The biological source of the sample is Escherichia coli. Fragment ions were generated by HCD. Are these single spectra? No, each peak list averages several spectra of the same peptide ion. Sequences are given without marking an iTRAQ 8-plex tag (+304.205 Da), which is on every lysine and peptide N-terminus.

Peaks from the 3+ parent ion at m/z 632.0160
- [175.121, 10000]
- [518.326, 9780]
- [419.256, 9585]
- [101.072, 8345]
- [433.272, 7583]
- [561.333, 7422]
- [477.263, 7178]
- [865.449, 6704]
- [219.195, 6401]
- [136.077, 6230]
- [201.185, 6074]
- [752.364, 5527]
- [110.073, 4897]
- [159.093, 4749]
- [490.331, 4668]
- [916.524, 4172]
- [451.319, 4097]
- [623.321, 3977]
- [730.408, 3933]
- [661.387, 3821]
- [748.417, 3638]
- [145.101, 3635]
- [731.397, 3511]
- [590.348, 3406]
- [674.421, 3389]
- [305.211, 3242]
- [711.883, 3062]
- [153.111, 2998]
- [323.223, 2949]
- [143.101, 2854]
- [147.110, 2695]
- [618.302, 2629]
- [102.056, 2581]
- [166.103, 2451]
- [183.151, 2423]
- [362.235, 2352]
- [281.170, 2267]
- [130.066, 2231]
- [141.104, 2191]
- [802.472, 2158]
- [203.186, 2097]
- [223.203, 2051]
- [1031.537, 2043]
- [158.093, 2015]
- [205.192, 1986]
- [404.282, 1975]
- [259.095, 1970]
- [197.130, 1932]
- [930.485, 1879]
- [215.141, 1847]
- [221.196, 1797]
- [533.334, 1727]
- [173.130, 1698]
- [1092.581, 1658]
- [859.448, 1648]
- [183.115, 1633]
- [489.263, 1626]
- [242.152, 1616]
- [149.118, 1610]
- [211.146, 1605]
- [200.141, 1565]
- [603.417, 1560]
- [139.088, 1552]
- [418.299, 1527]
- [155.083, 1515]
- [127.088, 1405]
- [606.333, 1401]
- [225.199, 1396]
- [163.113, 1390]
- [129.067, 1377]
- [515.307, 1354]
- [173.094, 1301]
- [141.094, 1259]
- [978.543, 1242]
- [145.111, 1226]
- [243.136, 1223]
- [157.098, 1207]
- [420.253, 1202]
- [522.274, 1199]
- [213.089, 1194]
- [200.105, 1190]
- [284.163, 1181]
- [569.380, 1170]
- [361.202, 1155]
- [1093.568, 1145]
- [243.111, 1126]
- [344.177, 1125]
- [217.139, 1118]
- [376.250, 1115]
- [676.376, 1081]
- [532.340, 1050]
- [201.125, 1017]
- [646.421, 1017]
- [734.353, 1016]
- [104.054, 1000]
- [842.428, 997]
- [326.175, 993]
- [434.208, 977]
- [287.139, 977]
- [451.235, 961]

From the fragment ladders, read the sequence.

The precursor at m/z 632.0160 with charge 3+ has a neutral mass of 1893.026 Da.

y series, C-terminal residue first, counted from water plus a proton (19.018):
y1 175.121: +156.103 = R
y3 451.235: +276.114 = a gap that fits E + F (order open)
y4 522.274: +71.039 = A
y5 623.321: +101.047 = T
y6 752.364: +129.043 = E
y7 865.449: +113.085 = L/I
y8 978.543: +113.094 = L/I
y9 1092.581: +114.038 = N
From the last y ion up to MH+: 801.45 = an unread stretch

b ions: N-terminus first, starting mass one proton (1.007):
b1 433.272: +432.265 = Q with the terminal +304.21
b2 561.333: +128.061 = Q
b3 674.421: +113.088 = L/I
b4 802.472: +128.051 = Q
b5 916.524: +114.052 = N

The steps fix QQLQNLLETA(276.114 Da)R, where a mass stands for residues that they leave open. Leu and Ile weigh the same, so both are written L.

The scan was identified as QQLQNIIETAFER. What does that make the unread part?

FE accounts for the 276.114 gap (calc. 276.111).
The whole peptide comes to 1893.026 Da, against 1893.026 measured.

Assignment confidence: 99%
Peak assignments: 175.12 -> y(1), 101.07 -> imm Q, 433.27 -> b(1), 561.33 -> b(2), 865.45 -> y(7), 752.36 -> y(6), 916.52 -> b(5), 623.32 -> y(5), 731.40 -> y(12)(2+), 674.42 -> b(3), 305.21 -> whole tag, 102.06 -> imm E, 802.47 -> b(4), 158.09 -> y(1)-NH3, 533.33 -> a(2), 1092.58 -> y(9), 978.54 -> y(8), 522.27 -> y(4), 1093.57 -> y(9) isotope, 646.42 -> a(3), 734.35 -> y(6)-H2O, 434.21 -> y(3)-NH3, 287.14 -> y(2)-NH3, 451.24 -> y(3)